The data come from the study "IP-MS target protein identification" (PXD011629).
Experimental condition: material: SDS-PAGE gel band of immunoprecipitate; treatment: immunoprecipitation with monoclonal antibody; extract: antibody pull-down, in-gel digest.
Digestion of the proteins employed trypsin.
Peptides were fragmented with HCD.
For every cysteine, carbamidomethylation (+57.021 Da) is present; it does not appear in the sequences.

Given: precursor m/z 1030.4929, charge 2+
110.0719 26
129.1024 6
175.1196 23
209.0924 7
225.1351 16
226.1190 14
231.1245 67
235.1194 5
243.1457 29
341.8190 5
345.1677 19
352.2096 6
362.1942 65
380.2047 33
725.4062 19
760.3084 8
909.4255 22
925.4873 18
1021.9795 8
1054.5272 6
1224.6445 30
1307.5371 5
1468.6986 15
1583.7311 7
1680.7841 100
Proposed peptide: NKHPDEDAVEAEGHEVKR [0.99]
Mods: none
Elemental formula: C85H134N28O32
Calculated monoisotopic mass: 2058.9719 Da
Cleavages seen: 9 of 17
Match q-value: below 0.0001
Protein: Serine/threonine-protein phosphatase 4 regulatory subunit 2 (PPP4R2, Q9NY27)
Protein positions: 230-247
Organism: Homo sapiens
Explained peaks: 175.1196 y(1), 725.4062 y(6), 925.4873 y(8), 1054.5272 y(9), 1224.6445 y(11), 1468.6986 y(13), 1583.7311 y(14), 1680.7841 y(15), 909.4255 y(16)^2, 243.1457 b(2), 380.2047 b(3), 225.1351 b(2)-H2O, 226.1190 b(2)-NH3, 362.1942 b(3)-H2O, 352.2096 a(3), 1021.9795 prec-NH3^2, 235.1194 internal HP, 110.0719 immonium H